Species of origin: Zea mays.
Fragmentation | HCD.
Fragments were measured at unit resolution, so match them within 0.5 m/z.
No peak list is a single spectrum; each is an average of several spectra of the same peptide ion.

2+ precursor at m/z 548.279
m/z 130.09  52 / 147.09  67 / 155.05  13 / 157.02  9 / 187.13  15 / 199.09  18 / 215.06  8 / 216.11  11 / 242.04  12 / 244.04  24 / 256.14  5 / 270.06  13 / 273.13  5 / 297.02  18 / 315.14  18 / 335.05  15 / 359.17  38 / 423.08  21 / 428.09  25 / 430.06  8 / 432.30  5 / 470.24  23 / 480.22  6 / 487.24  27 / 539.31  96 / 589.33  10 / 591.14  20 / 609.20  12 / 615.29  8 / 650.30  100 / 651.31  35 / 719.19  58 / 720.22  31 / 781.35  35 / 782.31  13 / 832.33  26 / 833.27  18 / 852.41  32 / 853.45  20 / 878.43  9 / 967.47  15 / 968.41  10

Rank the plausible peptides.
QDAMYQLVK
Posterior probability: 99%
Not ruled out: nothing close

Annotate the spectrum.
- 147.09: y1
- 216.11: a2
- 244.04: b2
- 297.02: b3-H2O
- 315.14: b3
- 359.17: y3
- 428.09: b4-H2O
- 470.24: y4-NH3
- 487.24: y4
- 539.31: precursor-H2O^2
- 591.14: b5-H2O
- 609.20: b5
- 650.30: y5
- 651.31: y5 13C
- 719.19: b6-H2O
- 720.22: b6-H2O 13C
- 781.35: y6
- 782.31: y6 13C
- 832.33: b7-H2O
- 852.41: y7
- 853.45: y7 13C
- 967.47: y8
- 968.41: y8 13C